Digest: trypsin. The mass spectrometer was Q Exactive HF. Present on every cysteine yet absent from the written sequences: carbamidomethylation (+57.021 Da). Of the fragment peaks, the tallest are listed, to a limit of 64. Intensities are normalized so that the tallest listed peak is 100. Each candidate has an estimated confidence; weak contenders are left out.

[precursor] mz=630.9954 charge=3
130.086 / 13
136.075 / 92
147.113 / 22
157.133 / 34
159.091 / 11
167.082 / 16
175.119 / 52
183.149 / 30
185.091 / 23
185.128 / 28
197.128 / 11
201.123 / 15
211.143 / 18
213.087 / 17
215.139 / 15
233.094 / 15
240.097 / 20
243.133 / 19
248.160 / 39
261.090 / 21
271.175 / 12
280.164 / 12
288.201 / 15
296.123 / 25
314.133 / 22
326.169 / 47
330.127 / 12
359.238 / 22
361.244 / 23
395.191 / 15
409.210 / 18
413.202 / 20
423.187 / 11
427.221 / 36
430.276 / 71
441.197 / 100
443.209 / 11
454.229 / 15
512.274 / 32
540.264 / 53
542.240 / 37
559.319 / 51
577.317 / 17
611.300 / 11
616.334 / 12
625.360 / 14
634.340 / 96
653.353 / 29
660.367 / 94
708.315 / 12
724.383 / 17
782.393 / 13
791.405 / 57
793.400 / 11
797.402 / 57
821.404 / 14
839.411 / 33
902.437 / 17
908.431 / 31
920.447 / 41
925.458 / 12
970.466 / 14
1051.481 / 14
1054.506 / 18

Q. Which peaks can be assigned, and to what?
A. y1-NH3 130.086 | imm(Y) 136.075 | y1 147.113 | a2 157.133 | b2 185.128 | y2 248.160 | internal PLD 326.169 | internal DDV 330.127 | y3 361.244 | internal PLDD 441.197 | internal LDDV 443.209 | y8-H2O^2+ 454.229 | internal PLDDV 540.264 | y5 577.317 | y6-H2O 616.334 | y6 634.340 | internal PLDDVL 653.353 | b7 724.383 | y7 797.402 | y8-NH3 908.431 | y8 925.458 | y9 1054.506

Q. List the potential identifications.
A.
  LAPLDDVLEQYGSELTK | 0.99